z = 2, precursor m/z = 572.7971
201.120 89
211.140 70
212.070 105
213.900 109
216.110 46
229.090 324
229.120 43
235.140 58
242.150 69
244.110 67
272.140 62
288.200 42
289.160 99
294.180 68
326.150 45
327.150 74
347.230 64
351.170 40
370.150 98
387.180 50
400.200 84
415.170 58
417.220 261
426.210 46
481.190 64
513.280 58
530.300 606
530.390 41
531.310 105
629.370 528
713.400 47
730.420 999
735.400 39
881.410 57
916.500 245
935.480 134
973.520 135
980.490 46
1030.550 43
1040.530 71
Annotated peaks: 289.160 [y2 +NR] | 417.220 [y3 +Q] | 530.300 [y4 +I] | 629.370 [y5 +V] | 730.420 [y6 +T] | 916.500 [y7 +W] | 973.520 [y8 +G] | 1030.550 [y9 +G] | 229.090 [b3 +NGG] | 415.170 [b4 +W] | 272.140 [y2-NH3] | 400.200 [y3-NH3] | 513.280 [y4-NH3] | 713.400 [y6-NH3] | 212.070 [b3-NH3] | 242.150 [internal IQ]
Candidates:
  NGGWTVIQNR [99%]
Modifications: none
Elemental formula: C49H77N17O15
Theoretical neutral mass: 1143.5785 Da
Mass error: +1.0 ppm
Backbone bonds with an ion: 8 of 9
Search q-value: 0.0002
Neutral mass: 1143.580 Da
Order taken from the database: N9-R10

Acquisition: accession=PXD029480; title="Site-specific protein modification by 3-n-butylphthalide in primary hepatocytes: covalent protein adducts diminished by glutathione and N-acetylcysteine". The material is from Rattus norvegicus. Protein digestion was performed with trypsin. These spectra were measured on Q Exactive HF-X.